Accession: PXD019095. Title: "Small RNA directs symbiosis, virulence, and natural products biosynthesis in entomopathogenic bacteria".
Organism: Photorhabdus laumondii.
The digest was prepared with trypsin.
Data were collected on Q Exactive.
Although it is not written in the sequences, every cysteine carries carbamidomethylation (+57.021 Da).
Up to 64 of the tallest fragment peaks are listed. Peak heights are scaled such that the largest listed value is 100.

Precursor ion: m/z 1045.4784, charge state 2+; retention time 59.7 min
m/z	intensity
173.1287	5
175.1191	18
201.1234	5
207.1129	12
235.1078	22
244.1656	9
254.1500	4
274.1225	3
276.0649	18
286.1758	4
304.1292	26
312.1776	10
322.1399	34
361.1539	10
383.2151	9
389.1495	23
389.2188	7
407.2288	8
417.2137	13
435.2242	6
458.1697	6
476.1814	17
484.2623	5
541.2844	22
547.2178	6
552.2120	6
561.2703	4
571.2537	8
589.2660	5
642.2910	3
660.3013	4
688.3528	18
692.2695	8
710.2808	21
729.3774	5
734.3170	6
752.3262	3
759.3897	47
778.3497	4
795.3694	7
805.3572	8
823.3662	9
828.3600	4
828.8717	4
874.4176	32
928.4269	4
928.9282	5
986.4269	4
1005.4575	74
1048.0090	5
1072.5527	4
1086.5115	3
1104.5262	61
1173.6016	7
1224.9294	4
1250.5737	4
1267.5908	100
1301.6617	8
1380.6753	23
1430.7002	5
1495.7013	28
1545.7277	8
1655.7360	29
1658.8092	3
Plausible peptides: {"YASLCDIYVMDAFGTAHR": "99%"}
Mods: only the fixed ones
Formula: C92H136N24O28S2
Calculated monoisotopic mass: 2088.9397 Da
Precursor error: +1.2 ppm
Bonds covered: 16 of 17
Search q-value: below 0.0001
Protein: Phosphoglycerate kinase (pgk, Q7N7Z5)
Location: 129-146
Observed mass: 2088.942 Da
Order not fixed by the main ion series: Y1-A2
Interpreted peaks: 175.1191 [y(1)] | 312.1776 [y(2)] | 383.2151 [y(3)] | 484.2623 [y(4)] | 541.2844 [y(5)] | 688.3528 [y(6)] | 759.3897 [y(7)] | 874.4176 [y(8)] | 1005.4575 [y(9)] | 1104.5262 [y(10)] | 1267.5908 [y(11)] | 1380.6753 [y(12)] | 1495.7013 [y(13)] | 1655.7360 [y(14)] | 928.4269 [y(16)(2+)] | 235.1078 [b(2)] | 322.1399 [b(3)] | 435.2242 [b(4)] | 710.2808 [b(6)] | 823.3662 [b(7)] | 986.4269 [b(8)] | 1086.5115 [y(10)-H2O] | 1250.5737 [y(11)-NH3] | 304.1292 [b(3)-H2O] | 417.2137 [b(4)-H2O] | 692.2695 [b(6)-H2O] | 805.3572 [b(7)-H2O] | 207.1129 [a(2)] | 407.2288 [a(4)] | 795.3694 [a(7)] | 173.1287 [SL-CO internal] | 201.1234 [SL internal] | 274.1225 [LC internal] | 276.0649 [CD internal] | 361.1539 [SLC internal] | 389.1495 [LCD internal] | 476.1814 [SLCD internal] | 552.2120 [CDIY internal] | 928.9282 [y(16)(2+)+i]
Likely also present: LATFLDEGATTELGGELEPK (2+), giving 244.1656 [y(2)] | 286.1758 [b(3)] | 729.3774 [y(7)] | 1072.5527 [y(10)] | 1173.6016 [y(11)] | 1301.6617 [y(13)] | 1430.7002 [y(14)] | 1545.7277 [y(15)] | 1658.8092 [y(16)]